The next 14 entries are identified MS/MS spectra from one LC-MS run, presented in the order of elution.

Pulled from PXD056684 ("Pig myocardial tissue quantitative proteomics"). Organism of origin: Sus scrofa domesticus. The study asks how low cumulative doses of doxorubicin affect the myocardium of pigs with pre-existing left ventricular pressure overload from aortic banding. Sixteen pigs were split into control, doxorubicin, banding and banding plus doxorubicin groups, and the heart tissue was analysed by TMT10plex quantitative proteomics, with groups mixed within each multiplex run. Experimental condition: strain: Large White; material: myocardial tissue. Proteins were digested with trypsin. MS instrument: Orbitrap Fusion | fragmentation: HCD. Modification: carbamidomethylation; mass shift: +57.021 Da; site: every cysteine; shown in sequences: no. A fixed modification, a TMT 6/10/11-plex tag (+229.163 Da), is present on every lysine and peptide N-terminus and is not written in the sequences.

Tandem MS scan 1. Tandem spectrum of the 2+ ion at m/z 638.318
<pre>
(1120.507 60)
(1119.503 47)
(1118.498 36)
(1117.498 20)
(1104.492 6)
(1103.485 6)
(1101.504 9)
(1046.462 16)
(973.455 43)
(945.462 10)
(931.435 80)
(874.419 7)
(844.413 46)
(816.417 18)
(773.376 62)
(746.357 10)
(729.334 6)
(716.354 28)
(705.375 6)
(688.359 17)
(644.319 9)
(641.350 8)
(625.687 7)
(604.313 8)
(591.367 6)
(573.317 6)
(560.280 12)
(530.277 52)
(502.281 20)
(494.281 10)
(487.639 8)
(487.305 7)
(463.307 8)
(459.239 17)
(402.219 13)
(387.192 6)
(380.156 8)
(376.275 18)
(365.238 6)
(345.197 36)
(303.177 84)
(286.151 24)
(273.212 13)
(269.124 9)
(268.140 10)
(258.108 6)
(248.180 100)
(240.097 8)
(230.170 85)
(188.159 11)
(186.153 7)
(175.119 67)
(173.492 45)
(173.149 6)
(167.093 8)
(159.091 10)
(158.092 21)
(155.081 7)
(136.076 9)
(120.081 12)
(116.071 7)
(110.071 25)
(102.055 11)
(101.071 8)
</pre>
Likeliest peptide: DGGAWGAEQR - 99%
Elemental formula: C51[13C]4H83N16[15N]O18; Share of listed intensity explained: 58%; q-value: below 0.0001; Precursor neutral mass: 1274.621 Da; Order not fixed by the main ion series: none
Peak assignments:
101.07	imm(Q)
102.06	imm(E)
158.09	y1-NH3
159.09	imm(W)
175.12	y1
230.17	whole tag
240.10	internal-EQ-H2O
258.11	internal-EQ
286.15	y2-NH3
303.18	y2
345.20	b1
402.22	b2
459.24	b3
502.28	a4
530.28	b4
560.28	y5
688.36	a5
716.35	b5
729.33	y6-NH3
746.36	y6
773.38	b6
816.42	a7
844.41	b7
874.42	y8
931.44	y9
945.46	a8
973.46	b8

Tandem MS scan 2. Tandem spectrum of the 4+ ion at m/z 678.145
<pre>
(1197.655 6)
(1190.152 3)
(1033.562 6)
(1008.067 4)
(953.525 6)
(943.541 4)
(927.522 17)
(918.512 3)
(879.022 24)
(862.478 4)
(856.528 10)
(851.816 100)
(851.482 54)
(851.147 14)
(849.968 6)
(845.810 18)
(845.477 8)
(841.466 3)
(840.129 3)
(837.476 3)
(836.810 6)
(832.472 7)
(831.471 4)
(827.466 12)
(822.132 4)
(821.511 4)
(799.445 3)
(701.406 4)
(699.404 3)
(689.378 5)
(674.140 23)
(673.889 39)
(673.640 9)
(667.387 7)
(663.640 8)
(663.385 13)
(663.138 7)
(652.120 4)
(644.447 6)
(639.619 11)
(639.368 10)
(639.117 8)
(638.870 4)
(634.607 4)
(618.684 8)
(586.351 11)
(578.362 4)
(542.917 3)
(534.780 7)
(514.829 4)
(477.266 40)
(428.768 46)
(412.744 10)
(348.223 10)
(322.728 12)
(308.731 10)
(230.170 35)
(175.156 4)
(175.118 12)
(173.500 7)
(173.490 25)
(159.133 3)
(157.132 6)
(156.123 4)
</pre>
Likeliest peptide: GKPDTVVKEDEEYKR - 99%
Elemental formula: C109[13C]16H205N25[15N]4O36; Share of listed intensity explained: 49%; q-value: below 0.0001; Species: Sus scrofa; Precursor neutral mass: 2708.551 Da; Order not fixed by the main ion series: G1-K2, P3-D4, T5-V6, K8-E9, Y13-K14
Peak assignments:
175.12	y1
230.17	whole tag
322.73	b2++
348.22	y3++
412.74	y4++
428.77	b4++
477.27	y5++
534.78	y6++
578.36	b7++
586.35	b10+++
618.68	y11+++
644.45	b2
673.64	precursor-H2O++++
673.89	precursor-NH3++++
674.14	precursor-NH3++++ 13C
689.38	y13+++
701.41	internal-VKED
821.51	b9++
827.47	y9++
856.53	b4
879.02	b10++
918.51	y11-H2O++
927.52	y11++
943.54	b11++
953.53	y5
1008.07	b12++
1033.56	y13++

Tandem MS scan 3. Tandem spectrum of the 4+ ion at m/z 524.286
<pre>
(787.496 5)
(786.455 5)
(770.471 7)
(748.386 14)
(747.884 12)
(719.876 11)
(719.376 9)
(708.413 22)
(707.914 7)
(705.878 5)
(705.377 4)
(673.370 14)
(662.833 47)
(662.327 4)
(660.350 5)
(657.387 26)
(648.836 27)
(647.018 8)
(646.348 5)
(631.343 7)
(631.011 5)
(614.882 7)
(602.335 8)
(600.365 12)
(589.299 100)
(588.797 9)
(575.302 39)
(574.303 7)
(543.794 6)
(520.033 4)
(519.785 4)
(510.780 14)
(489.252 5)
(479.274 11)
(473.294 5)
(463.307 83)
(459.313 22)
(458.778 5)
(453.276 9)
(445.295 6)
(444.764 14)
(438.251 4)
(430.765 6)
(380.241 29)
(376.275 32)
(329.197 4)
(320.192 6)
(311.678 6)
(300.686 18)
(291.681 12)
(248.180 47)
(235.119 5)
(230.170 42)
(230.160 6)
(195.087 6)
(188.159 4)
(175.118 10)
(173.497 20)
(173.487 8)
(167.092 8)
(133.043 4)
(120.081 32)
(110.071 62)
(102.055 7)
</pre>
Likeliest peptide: KGDECEFLGHSK - 99%
Elemental formula: C83[13C]12H151N20[15N]3O27S; Share of listed intensity explained: 61%; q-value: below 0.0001; Precursor neutral mass: 2093.115 Da; Order not fixed by the main ion series: K1-D3, C5-E6
Peak assignments:
102.06	imm(E)
110.07	imm(H)
120.08	imm(F)
133.04	imm(C(cam))
167.09	internal-GH-CO
195.09	internal-GH
230.17	whole tag
291.68	y3-H2O++
300.69	y3++
320.19	y4-H2O++
329.20	y4++
376.28	y1
380.24	b3++
444.76	b4++
445.30	y2-H2O
463.31	y2
519.79	precursor-H2O++++
520.03	precursor-NH3++++
589.30	b6++
600.37	y3
657.39	y4
662.83	b7++
719.38	b8++
719.88	b8++ 13C
747.88	b9++
748.39	b9++ 13C
770.47	y5

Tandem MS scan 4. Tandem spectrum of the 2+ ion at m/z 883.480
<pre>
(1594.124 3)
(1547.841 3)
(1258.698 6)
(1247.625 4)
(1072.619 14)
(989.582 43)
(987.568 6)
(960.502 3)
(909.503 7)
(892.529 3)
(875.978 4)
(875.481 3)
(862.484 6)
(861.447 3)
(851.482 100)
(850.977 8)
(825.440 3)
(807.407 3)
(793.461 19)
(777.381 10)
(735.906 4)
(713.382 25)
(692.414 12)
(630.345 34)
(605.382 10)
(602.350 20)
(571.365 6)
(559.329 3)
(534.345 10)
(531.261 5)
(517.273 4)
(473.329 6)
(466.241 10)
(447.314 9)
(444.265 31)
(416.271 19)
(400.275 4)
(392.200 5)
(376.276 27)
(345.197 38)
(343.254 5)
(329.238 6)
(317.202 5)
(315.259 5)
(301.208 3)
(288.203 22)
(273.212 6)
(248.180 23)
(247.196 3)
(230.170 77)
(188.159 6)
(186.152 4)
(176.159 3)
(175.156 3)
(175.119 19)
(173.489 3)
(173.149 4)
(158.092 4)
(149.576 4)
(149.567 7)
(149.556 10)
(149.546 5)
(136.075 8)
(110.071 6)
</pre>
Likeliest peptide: DVWM[+15.9949]PVTSASAK - 99%
Elemental formula: C73[13C]8H130N16[15N]2O23S; Share of listed intensity explained: 67%; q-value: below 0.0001; Precursor neutral mass: 1764.945 Da; Order not fixed by the main ion series: none
Peak assignments:
230.17	whole tag
317.20	a1
345.20	b1
376.28	y1
416.27	a2
444.27	b2
447.31	y2
534.35	y3
602.35	a3
605.38	y4
630.35	b3
692.41	y5
713.38	b4-CH4SO
777.38	b4
793.46	y6
851.48	precursor-CH4SO++
892.53	y7
909.50	b6-CH4SO
989.58	y8
1072.62	y9-CH4SO
1258.70	y10-CH4SO

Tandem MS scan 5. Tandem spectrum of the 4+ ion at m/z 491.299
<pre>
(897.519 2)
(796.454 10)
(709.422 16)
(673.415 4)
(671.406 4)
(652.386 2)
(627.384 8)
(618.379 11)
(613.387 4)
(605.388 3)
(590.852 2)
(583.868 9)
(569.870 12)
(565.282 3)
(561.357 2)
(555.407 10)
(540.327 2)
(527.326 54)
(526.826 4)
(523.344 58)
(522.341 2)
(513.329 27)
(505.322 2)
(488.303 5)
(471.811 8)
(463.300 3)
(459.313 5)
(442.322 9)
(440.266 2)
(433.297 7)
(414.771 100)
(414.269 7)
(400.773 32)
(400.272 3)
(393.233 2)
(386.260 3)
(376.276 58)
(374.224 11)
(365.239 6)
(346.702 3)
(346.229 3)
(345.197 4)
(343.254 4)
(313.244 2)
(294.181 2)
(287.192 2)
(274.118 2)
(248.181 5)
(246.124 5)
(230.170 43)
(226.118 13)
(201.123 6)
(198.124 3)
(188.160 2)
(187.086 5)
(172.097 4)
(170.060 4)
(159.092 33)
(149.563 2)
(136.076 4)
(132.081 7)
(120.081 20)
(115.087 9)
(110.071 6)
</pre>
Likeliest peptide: GSPKPQISWFK - 99%
Elemental formula: C85[13C]12H151N18[15N]3O21; Share of listed intensity explained: 67%; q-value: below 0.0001; Precursor neutral mass: 1961.167 Da; Order not fixed by the main ion series: P3-K4
Peak assignments:
120.08	imm(F)
159.09	imm(W)
198.12	internal-PQ-CO
201.12	internal-IS
226.12	internal-PQ
230.17	whole tag
246.12	internal-SW-CO
274.12	internal-SW
287.19	b1
346.23	a2
346.70	y3-NH3++
374.22	b2
376.28	y1
414.77	b4++
463.30	b5++
523.34	y2
527.33	b6++
583.87	b7++
618.38	b8-H2O++
627.38	b8++
709.42	y3
796.45	y4

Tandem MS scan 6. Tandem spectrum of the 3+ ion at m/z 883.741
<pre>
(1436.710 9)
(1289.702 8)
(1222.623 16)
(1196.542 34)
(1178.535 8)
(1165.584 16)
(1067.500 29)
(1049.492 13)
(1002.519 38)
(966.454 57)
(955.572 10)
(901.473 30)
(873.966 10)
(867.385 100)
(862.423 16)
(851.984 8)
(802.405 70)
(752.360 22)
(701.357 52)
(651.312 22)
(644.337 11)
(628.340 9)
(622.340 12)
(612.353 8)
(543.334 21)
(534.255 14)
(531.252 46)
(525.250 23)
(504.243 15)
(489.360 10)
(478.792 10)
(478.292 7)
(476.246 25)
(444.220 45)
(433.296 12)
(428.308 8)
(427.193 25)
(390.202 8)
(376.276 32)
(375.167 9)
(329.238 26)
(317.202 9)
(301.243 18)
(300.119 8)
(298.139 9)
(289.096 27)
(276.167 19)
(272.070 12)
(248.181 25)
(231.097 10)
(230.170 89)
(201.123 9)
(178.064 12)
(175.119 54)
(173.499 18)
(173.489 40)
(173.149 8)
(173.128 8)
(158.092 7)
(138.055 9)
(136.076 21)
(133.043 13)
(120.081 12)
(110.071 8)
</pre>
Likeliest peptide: CNFTDVTECQYTVTGLSPGDR - 99%
Elemental formula: C108[13C]4H174N29[15N]O40S2; Share of listed intensity explained: 66%; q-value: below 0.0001; Precursor neutral mass: 2648.201 Da; Order not fixed by the main ion series: C9-Q10, P18-D20
Peak assignments:
120.08	imm(F)
133.04	imm(C(cam))
136.08	imm(Y)
158.09	y1-NH3
173.13	internal-VT-CO
175.12	y1
201.12	internal-VT
230.17	whole tag
231.10	internal-TE
289.10	internal-CQ
390.20	b1
427.19	y4-NH3
444.22	y4
476.25	a2
504.24	b2
531.25	y5
644.34	y6
651.31	b3
701.36	y7
752.36	b4
802.41	y8
867.39	b5
901.47	y9
966.45	b6
1002.52	y10
1049.49	b7-H2O
1067.50	b7
1165.58	y11
1178.54	b8-H2O
1196.54	b8

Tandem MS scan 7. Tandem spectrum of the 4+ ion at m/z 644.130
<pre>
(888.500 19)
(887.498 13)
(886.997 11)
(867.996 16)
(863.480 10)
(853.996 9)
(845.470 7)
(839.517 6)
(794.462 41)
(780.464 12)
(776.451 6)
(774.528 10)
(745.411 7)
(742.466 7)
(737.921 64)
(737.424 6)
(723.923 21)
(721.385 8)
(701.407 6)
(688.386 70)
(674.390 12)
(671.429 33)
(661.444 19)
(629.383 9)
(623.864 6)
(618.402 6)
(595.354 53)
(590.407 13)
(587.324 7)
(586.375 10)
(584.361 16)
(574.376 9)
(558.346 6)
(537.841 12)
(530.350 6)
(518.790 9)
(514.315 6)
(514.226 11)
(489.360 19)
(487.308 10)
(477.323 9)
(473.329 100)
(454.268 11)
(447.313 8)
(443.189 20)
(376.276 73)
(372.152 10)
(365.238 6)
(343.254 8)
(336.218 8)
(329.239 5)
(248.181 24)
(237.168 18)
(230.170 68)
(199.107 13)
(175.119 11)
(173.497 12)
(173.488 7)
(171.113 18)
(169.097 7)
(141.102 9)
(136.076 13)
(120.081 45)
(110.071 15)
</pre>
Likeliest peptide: GTVVMKDGEVIFPAPTPK - 99%
Elemental formula: C110[13C]12H200N23[15N]3O31S; Share of listed intensity explained: 61%; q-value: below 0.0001; Precursor neutral mass: 2572.491 Da; Order not fixed by the main ion series: G1-V3, M5-K6
Peak assignments:
120.08	imm(F)
141.10	internal-PA-CO
169.10	internal-PA
171.11	internal-PT-CO
199.11	internal-PT
230.17	whole tag
237.17	y2++
336.22	y4++
376.28	y1
473.33	y2
487.31	b3
537.84	b6++
574.38	y3
586.38	b4
595.35	b7++
623.86	b8++
671.43	y4
688.39	b9++
737.92	b10++
742.47	y5
794.46	b11++
839.52	y6
868.00	b12++

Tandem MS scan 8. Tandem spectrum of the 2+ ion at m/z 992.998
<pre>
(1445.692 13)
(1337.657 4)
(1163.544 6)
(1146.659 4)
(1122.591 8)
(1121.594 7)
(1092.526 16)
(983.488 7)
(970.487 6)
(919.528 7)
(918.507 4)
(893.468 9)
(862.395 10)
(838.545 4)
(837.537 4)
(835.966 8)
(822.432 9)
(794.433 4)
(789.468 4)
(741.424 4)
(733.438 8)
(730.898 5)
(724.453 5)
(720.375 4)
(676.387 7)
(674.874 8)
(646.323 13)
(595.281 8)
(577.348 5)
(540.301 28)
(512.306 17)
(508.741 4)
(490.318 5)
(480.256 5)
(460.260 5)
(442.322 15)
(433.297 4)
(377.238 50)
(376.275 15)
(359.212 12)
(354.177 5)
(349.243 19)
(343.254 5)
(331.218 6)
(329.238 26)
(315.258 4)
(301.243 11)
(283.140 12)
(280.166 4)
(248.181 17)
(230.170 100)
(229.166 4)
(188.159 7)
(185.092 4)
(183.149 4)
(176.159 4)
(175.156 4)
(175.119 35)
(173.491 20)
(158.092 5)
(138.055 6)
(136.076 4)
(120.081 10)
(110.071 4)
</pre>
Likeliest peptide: FYPGQAPSLAESFADR - 90%
Elemental formula: C88[13C]4H134N21[15N]O27; Share of listed intensity explained: 52%; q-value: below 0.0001; Species: Sus scrofa; Precursor neutral mass: 1983.981 Da; Order not fixed by the main ion series: P3-G4, P7-E11, S12-D15
Peak assignments:
120.08	imm(F)
136.08	imm(Y)
158.09	y1-NH3
175.12	y1
230.17	whole tag
283.14	internal-PGQ
349.24	a1
354.18	internal-PGQA
377.24	b1
512.31	a2
540.30	b2
595.28	y5
646.32	y12++
794.43	a5
822.43	b5
893.47	b6
1092.53	y10
1445.69	y14
Another precursor seems to contribute: VLPNAIVQSVGVSGGK, charge 2, m/z 992.10; its peaks: y1 376.28, y2 433.30, b2 442.32, y3 490.32, y4 577.35, b5 724.45, y6 733.44, b6 837.54, y10 1146.66

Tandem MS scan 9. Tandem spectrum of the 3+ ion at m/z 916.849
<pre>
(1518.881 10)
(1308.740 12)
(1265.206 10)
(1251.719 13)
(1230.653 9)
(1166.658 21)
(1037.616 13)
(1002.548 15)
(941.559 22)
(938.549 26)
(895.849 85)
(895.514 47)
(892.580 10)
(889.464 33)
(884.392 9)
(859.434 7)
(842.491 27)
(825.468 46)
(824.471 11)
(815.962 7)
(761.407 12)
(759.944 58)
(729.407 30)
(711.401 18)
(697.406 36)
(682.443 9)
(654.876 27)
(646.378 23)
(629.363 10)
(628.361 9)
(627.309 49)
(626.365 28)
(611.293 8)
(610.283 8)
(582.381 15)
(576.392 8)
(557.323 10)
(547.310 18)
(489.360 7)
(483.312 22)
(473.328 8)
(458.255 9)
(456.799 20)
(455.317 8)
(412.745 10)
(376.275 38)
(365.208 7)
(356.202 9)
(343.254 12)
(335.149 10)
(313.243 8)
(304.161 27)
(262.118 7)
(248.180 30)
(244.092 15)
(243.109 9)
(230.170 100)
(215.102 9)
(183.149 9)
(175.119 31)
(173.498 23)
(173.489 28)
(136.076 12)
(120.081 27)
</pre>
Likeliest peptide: M[+15.9949]GLVDQLVEPLGPGLKPPEER - 99%
Elemental formula: C117[13C]8H208N28[15N]2O36S; Share of listed intensity explained: 62%; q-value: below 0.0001; Precursor neutral mass: 2747.525 Da; Order not fixed by the main ion series: M1-L3, P10-L11, P13-K16, P17-E19
Peak assignments:
175.12	y1
230.17	whole tag
304.16	y2
483.31	b3-CH4SO
547.31	b3
582.38	b4-CH4SO
610.28	y5-NH3
626.37	y9++
627.31	y5
628.36	b4-H2O
646.38	b4
654.88	y10++
697.41	b5-CH4SO
759.94	y12++
761.41	b5
824.47	y13++
825.47	b6-CH4SO
889.46	b6
895.51	precursor-CH4SO+++
895.85	precursor-CH4SO+++ 13C
938.55	b7-CH4SO
1002.55	b7
1037.62	b8-CH4SO
1166.66	b9-CH4SO
1230.65	b9
1251.72	y9
1308.74	y10
1518.88	y12
Another precursor seems to contribute: NNVATLVFNQVDSNDSGEYICR, charge 3, m/z 915.44; its peaks: y2 335.15, b2 458.26, b3 557.32, y4 611.29, b5 729.41, b6 842.49, y7 884.39, b7 941.56

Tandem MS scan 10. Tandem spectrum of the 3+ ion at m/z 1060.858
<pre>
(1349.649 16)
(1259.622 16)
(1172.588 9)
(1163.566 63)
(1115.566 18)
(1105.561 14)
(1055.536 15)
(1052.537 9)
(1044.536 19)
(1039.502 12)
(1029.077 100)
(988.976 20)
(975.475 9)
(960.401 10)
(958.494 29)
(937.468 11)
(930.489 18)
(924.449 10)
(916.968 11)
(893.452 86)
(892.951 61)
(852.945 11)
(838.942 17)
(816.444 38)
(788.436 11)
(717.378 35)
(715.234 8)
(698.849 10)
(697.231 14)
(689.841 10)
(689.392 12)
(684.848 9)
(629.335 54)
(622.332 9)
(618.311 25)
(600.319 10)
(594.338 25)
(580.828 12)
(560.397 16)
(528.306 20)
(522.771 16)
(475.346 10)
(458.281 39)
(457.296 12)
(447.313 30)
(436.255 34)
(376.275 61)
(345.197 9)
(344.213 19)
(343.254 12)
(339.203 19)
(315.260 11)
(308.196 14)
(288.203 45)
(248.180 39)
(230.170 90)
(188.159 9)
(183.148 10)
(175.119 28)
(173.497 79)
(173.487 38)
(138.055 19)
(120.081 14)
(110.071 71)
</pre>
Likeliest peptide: LDCVVNNAGSHPPLQWPEETSIQGFR - 99%
Elemental formula: C137[13C]4H215N38[15N]O43S; Share of listed intensity explained: 48%; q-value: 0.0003; Species: Sus scrofa; Precursor neutral mass: 3179.552 Da; Order not fixed by the main ion series: P12-Q15, P17-E18, E19-F25
Peak assignments:
110.07	imm(H)
120.08	imm(F)
175.12	y1
230.17	whole tag
308.20	internal-PPL
315.26	a1
339.20	internal-PLQ
343.25	b1
436.26	internal-PPLQ
458.28	b2
618.31	b3
622.33	internal-PPLQW
689.84	b11-H2O++
698.85	b11++
717.38	b4
816.44	b5
892.95	y15++
893.45	y15++ 13C
930.49	b6
937.47	y8
1044.54	b7
1115.57	b8
1163.57	y10
1172.59	b9
1259.62	b10
1349.65	y11

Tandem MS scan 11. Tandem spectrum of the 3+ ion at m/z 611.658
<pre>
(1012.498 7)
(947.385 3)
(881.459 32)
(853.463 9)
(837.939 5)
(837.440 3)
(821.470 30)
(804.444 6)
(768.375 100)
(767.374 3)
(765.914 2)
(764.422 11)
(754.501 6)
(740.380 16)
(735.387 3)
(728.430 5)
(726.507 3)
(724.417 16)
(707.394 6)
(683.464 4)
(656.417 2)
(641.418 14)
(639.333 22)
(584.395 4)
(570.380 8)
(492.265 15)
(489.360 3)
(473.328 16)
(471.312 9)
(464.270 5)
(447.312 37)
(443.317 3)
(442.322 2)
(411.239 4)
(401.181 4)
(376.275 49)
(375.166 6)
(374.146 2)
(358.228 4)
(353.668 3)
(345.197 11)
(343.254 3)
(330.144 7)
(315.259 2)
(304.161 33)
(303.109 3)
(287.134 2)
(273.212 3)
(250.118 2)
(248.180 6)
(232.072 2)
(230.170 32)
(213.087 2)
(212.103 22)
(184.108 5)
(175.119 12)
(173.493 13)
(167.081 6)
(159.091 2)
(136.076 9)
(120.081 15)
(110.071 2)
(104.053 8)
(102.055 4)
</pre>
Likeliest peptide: DFFEIMPNYAK - 99%
Elemental formula: C81[13C]8H131N15[15N]2O22S; Share of listed intensity explained: 67%; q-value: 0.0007; Precursor neutral mass: 1831.952 Da; Order not fixed by the main ion series: N8-Y9
Peak assignments:
102.06	imm(E)
104.05	imm(M)
120.08	imm(F)
136.08	imm(Y)
184.11	internal-PN-CO
212.10	internal-PN
230.17	whole tag
345.20	b1
375.17	internal-PNY
376.28	y1
411.24	y5++
447.31	y2
464.27	a2
492.27	b2
639.33	b3
707.39	y4-NH3
724.42	y4
740.38	a4
768.38	b4
804.44	y5-NH3
821.47	y5
853.46	a5
881.46	b5
1012.50	b6

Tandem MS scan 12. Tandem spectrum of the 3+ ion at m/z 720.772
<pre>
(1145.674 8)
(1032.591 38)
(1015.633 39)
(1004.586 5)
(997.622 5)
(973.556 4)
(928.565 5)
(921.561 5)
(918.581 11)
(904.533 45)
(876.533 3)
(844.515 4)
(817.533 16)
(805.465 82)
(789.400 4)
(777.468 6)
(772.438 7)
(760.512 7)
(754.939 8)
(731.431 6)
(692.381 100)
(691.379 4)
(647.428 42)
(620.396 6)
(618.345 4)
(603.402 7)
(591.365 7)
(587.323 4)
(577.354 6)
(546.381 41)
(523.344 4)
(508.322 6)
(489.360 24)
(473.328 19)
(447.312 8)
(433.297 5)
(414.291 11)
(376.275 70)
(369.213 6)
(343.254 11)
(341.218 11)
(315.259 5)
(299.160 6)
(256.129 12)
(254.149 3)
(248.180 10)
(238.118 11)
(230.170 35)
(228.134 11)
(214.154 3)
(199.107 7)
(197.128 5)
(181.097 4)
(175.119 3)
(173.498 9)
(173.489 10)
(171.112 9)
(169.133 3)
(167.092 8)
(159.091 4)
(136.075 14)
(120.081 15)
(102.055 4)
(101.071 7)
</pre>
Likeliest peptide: LAYDIVQLPTGLTGIK - 99%
Elemental formula: C95[13C]8H172N20[15N]2O27; Share of listed intensity explained: 78%; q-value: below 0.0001; Precursor neutral mass: 2159.294 Da; Order not fixed by the main ion series: none
Peak assignments:
101.07	imm(Q)
136.08	imm(Y)
171.11	internal-GL
181.10	internal-PT-H2O
199.11	internal-PT
228.13	internal-VQ
230.17	whole tag
238.12	internal-PTG-H2O
256.13	internal-PTG
315.26	a1
341.22	internal-IVQ
343.25	b1
369.21	internal-LPTG
376.28	y1
414.29	b2
489.36	y2
508.32	y8++
546.38	y3
577.35	b3
647.43	y4
692.38	b4
760.51	y5
777.47	a5
805.47	b5
817.53	y6
876.53	a6
904.53	b6
918.58	y7
997.62	y8-H2O
1015.63	y8
1032.59	b7
1145.67	b8

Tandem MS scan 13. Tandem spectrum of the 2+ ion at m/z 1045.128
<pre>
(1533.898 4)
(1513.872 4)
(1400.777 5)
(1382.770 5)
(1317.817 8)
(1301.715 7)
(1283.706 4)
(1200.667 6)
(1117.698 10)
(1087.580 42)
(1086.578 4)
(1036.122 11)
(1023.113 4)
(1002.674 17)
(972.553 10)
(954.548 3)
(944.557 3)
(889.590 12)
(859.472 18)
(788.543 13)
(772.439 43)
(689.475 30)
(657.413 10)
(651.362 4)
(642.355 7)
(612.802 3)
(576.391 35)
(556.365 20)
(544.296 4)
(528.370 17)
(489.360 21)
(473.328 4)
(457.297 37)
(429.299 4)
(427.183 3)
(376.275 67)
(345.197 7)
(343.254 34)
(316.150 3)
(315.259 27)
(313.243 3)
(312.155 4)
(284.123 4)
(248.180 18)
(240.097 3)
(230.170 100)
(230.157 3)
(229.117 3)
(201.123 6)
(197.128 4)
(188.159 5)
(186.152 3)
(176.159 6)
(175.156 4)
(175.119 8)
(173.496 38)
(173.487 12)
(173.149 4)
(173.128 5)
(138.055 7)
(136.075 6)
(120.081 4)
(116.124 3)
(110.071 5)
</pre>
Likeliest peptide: INVTDSLDLTVLSIK - 99%
Elemental formula: C88[13C]8H167N19[15N]2O29; Share of listed intensity explained: 78%; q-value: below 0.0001; Precursor neutral mass: 2088.241 Da; Order not fixed by the main ion series: none
Peak assignments:
173.13	internal-VT-CO
201.12	internal-VT
229.12	internal-LD
230.17	whole tag
315.26	a1
316.15	internal-VTD
343.25	b1
376.28	y1
429.30	a2
457.30	b2
489.36	y2
528.37	a3
556.37	b3
576.39	y3
657.41	b4
689.48	y4
772.44	b5
788.54	y5
859.47	b6
889.59	y6
944.56	a7
954.55	b7-H2O
972.55	b7
1002.67	y7
1036.12	precursor-H2O++
1087.58	b8
1117.70	y8
1200.67	b9
1283.71	b10-H2O
1301.72	b10
1317.82	y10
1382.77	b11-H2O
1400.78	b11
1513.87	b12
1533.90	y12

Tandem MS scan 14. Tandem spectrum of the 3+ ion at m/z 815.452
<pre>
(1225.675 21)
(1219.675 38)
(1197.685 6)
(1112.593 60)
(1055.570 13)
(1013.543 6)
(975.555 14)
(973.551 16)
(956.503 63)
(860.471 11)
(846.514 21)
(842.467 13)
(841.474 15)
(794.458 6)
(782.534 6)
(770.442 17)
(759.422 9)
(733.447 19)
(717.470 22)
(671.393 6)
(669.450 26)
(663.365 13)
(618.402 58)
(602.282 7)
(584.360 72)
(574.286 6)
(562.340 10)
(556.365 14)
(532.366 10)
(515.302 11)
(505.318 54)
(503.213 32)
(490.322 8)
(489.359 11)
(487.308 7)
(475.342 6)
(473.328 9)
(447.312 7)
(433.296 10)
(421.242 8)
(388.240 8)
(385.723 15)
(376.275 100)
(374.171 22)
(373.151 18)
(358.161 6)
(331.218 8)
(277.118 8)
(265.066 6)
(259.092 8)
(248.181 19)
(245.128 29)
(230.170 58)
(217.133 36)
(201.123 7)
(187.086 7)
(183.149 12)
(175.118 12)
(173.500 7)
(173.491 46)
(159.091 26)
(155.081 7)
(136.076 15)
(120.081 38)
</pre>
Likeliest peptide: TGPVWADVGIPFEEVLEK - 99%
Elemental formula: C109[13C]8H180N22[15N]2O32; Share of listed intensity explained: 71%; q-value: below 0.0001; Precursor neutral mass: 2443.334 Da; Order not fixed by the main ion series: P3-V4, P11-F12
Peak assignments:
120.08	imm(F)
155.08	internal-GP
159.09	imm(W)
217.13	internal-PF-CO
230.17	whole tag
245.13	internal-PF
259.09	internal-EE
277.12	internal-FE
331.22	b1
358.16	internal-EEV
373.15	internal-WAD
374.17	internal-PFE
376.28	y1
388.24	b2
487.31	y2-H2O
503.21	internal-PFEE
505.32	y2
556.37	a4
584.36	b4
602.28	internal-PFEEV
618.40	y3
717.47	y4
770.44	b5
841.47	b6
846.51	y5
956.50	b7
975.56	y6
1055.57	b8
1112.59	b9
1197.69	a10
1219.68	y8
1225.68	b10